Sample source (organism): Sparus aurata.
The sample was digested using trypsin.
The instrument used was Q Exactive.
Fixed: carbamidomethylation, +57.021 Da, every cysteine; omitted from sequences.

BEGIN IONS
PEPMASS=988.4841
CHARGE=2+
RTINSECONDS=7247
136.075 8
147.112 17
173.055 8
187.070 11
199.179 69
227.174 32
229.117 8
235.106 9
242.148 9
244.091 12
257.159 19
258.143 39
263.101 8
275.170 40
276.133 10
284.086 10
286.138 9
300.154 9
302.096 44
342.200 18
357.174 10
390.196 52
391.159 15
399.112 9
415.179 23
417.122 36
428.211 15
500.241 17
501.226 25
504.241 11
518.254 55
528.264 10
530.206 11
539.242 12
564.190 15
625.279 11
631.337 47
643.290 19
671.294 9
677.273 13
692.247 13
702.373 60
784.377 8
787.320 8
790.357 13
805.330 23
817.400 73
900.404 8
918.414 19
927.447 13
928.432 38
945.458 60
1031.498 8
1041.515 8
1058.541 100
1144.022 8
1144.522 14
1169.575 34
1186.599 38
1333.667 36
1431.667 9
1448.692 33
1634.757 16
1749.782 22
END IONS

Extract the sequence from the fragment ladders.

Precursor record: m/z 988.4841 | charge 2+ | neutral mass 1974.954 Da.

Reading from the C-terminal end, the y series starts at water plus a proton (19.018):
y1 147.112: +128.094 = K
y2 275.170: +128.058 = Q
y3 390.196: +115.026 = D
y4 518.254: +128.058 = Q
y5 631.337: +113.083 = L/I
y6 702.373: +71.036 = A
y7 817.400: +115.027 = D
y8 945.458: +128.058 = Q
y9 1058.541: +113.083 = L/I
y10 1186.599: +128.058 = Q
y11 1333.667: +147.068 = F
y12 1448.692: +115.025 = D
y ion 1634.757: +186.065 = a gap (could be W, or A + D, or E + G, in either order)
y ion 1749.782: +115.025 = D
From the final y ion to the whole peptide (MH+): 226.18 = a mass that would fit L/I + L/I

With a proton (1.007) as the starting point, the b ladder from the N-terminus reads:
b2 227.174: +226.167 = a mass that would fit L/I + L/I
b3 342.200: +115.026 = D
b ion 528.264: +186.064 = a gap (could be W, or A + D, or E + G, in either order)
b ion 643.290: +115.026 = D
b ion 790.357: +147.067 = F
b ion 918.414: +128.057 = Q
b ion 1031.498: +113.084 = L/I

So far the sequence reads (226.167 Da)D(186.064 Da)DFQLQDALQDQK, with masses in place of the unread parts. L is written for L/I.

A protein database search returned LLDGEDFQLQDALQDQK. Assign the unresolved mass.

- LL: calculated 226.168, observed 226.167
- GE: calculated 186.064, observed 186.064
The whole peptide comes to 1974.953 Da, against 1974.954 measured.

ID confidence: secure, 99%
Explained peaks: 147.112 -> y1; 275.170 -> y2; 390.196 -> y3; 518.254 -> y4; 631.337 -> y5; 702.373 -> y6; 817.400 -> y7; 945.458 -> y8; 1058.541 -> y9; 1186.599 -> y10; 1333.667 -> y11; 1448.692 -> y12; 1634.757 -> y14; 1749.782 -> y15; 227.174 -> b2; 342.200 -> b3; 528.264 -> b5; 643.290 -> b6; 790.357 -> b7; 918.414 -> b8; 1031.498 -> b9; 257.159 -> y2-H2O; 258.143 -> y2-NH3; 500.241 -> y4-H2O; 501.226 -> y4-NH3; 927.447 -> y8-H2O; 928.432 -> y8-NH3; 1041.515 -> y9-NH3; 1169.575 -> y10-NH3; 1431.667 -> y12-NH3; 625.279 -> b6-H2O; 900.404 -> b8-H2O; 199.179 -> a2; 173.055 -> DG internal; 187.070 -> GE internal; 229.117 -> LD internal; 235.106 -> DF-CO internal; 242.148 -> QL internal; 244.091 -> QD internal; 263.101 -> DF internal; 276.133 -> FQ internal; 284.086 -> DGE-H2O internal; 286.138 -> LDG internal; 300.154 -> DAL internal; 302.096 -> DGE internal; 357.174 -> LQD internal; 391.159 -> DFQ internal; 415.179 -> LDGE internal; 417.122 -> DGED internal; 428.211 -> LQDA internal; 504.241 -> DFQL internal